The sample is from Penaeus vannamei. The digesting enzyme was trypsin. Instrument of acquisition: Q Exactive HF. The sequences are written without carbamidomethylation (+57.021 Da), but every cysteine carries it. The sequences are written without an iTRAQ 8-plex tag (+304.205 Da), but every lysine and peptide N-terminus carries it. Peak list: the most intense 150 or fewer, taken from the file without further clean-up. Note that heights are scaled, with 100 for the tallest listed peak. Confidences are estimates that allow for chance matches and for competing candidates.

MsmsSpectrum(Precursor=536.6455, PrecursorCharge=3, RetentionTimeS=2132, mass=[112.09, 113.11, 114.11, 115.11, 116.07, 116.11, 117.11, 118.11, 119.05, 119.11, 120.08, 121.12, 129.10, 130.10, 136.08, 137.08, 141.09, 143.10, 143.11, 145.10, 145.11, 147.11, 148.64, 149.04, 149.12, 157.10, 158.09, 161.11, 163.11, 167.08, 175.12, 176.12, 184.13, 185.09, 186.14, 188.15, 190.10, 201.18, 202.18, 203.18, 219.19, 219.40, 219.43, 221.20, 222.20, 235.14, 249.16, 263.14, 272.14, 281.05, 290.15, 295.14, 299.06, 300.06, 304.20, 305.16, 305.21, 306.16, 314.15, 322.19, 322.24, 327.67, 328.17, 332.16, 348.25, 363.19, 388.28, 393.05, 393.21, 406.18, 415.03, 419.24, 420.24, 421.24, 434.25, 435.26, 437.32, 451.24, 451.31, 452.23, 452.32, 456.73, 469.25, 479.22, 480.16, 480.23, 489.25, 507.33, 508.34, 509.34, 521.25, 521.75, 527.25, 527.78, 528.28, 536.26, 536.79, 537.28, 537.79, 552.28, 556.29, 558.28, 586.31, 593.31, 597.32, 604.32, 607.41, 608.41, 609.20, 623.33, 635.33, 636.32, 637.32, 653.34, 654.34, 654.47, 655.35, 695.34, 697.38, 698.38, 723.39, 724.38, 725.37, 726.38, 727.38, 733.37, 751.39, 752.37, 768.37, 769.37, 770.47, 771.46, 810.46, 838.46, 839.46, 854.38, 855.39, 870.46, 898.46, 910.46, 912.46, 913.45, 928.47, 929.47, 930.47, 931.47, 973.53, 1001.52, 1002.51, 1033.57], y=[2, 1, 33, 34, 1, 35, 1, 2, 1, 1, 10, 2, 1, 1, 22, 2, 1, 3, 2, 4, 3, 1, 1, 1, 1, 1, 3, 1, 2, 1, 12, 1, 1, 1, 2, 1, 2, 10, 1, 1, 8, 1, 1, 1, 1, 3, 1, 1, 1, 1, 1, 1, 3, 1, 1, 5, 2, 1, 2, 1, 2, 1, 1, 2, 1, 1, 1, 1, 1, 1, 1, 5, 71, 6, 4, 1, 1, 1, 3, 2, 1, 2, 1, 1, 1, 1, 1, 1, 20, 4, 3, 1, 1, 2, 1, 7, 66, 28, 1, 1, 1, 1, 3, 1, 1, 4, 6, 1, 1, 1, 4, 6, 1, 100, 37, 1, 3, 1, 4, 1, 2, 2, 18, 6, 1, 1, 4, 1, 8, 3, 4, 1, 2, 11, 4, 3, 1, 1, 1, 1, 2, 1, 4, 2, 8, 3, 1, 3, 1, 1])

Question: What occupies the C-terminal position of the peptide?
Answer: Lysine, i.e. K.

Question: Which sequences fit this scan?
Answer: EYGAIYVGK - high

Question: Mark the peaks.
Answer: 113.11: tag reporter; 114.11: tag reporter; 115.11: tag reporter; 116.11: tag reporter; 117.11: tag reporter; 118.11: tag reporter; 119.11: tag reporter; 121.12: tag reporter; 136.08: imm(Y); 137.08: imm(Y)+i; 304.20: y3²⁺; 305.21: whole tag; 434.25: b1; 435.26: b1+i; 451.31: y1; 452.32: y1+i; 508.34: y2; 509.34: y2+i; 597.32: b2; 607.41: y3; 608.41: y3+i; 697.38: a4; 725.37: b4; 726.38: b4+i; 727.38: b4+2i; 770.47: y4; 771.46: y4+i; 810.46: a5; 838.46: b5; 839.46: b5+i; 973.53: a6; 1001.52: b6; 1002.51: b6+i

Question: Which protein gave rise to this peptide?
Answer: Staphylococcal nuclease domain-containing protein 1 (C7M84_008091, A0A423TAD8), residues 128 to 136 (not unique: other genes encoding it, 1).

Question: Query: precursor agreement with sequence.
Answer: The m/z calculates to 536.6466, so the error is -2.1 ppm.